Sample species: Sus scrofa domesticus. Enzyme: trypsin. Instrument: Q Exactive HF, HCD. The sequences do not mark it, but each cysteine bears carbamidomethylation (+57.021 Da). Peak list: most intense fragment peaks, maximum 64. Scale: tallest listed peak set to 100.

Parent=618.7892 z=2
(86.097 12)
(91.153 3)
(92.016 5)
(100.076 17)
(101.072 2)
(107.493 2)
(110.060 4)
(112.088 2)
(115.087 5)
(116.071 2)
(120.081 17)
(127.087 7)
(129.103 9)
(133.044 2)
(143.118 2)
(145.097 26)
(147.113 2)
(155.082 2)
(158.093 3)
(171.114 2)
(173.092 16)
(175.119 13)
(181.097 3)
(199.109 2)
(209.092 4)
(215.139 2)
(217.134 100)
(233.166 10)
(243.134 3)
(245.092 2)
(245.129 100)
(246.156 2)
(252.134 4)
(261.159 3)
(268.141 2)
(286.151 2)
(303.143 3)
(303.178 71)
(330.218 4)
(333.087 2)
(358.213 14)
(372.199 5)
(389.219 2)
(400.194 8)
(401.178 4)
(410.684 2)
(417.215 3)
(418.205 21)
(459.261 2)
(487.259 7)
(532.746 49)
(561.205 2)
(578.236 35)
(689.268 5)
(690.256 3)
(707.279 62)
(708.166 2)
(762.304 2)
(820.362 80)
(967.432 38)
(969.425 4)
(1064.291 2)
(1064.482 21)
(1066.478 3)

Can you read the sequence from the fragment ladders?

The neutral mass of the precursor (m/z 618.7892, 2+) is 1235.564 Da.

For the y series, read from the C-terminus and start from water plus a proton (19.018):
y1 175.119: +156.101 = R
y2 246.156: +71.037 = A
y3 303.178: +57.022 = G
y4 418.205: +115.027 = maybe D
y5 578.236: +160.031 = C(+57.02)
y6 707.279: +129.043 = E
y7 820.362: +113.083 = L/I
y8 967.432: +147.070 = F
y9 1064.482: +97.050 = P
Remaining mass between the last y ion and MH+: 172.09 = a mass that would fit A + T

b series from the N-terminal end, starting value H+ (1.007):
b2 173.092: +172.085 = a mass that would fit A + T
b4 417.215: +244.123 = a mass that would fit F + P, or L/I + M

Sequence with mass gaps: (172.085 Da)PFLEC(115.027 Da)GAR. Leu and Ile weigh the same, so both are written L.

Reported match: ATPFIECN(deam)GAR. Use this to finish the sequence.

The gap of 172.085 is AT, calculated 172.085.
The gap of 115.027 is N(deam), calculated 115.027.
Calculated mass 1235.560 Da; observed 1235.564 Da.

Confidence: 0.99
Annotated peaks: 86.10 [immonium L/I] | 112.09 [immonium R-NH3] | 120.08 [immonium F] | 133.04 [immonium C(cam)] | 145.10 [a2] | 155.08 [b2-H2O] | 158.09 [y1-NH3] | 171.11 [TP-CO internal] | 173.09 [b2] | 175.12 [y1] | 181.10 [TP-H2O internal] | 199.11 [TP internal] | 215.14 [IE-CO internal] | 217.13 [PF-CO internal] | 233.17 [FI-CO internal] | 243.13 [IE internal] | 245.13 [PF internal] | 246.16 [y2] | 252.13 [b3-H2O] | 261.16 [FI internal] | 286.15 [y3-NH3] | 303.18 [y3] | 333.09 [CN(deam)G internal] | 358.21 [PFI internal] | 389.22 [a4] | 400.19 [y4-H2O] | 401.18 [y4-NH3] | 410.68 [y7++] | 417.22 [b4] | 418.21 [y4] | 459.26 [TPFI internal] | 487.26 [PFIE internal] | 532.75 [y9++] | 561.21 [y5-NH3] | 578.24 [y5] | 689.27 [y6-H2O] | 690.26 [y6-NH3] | 707.28 [y6] | 820.36 [y7] | 967.43 [y8] | 1064.48 [y9]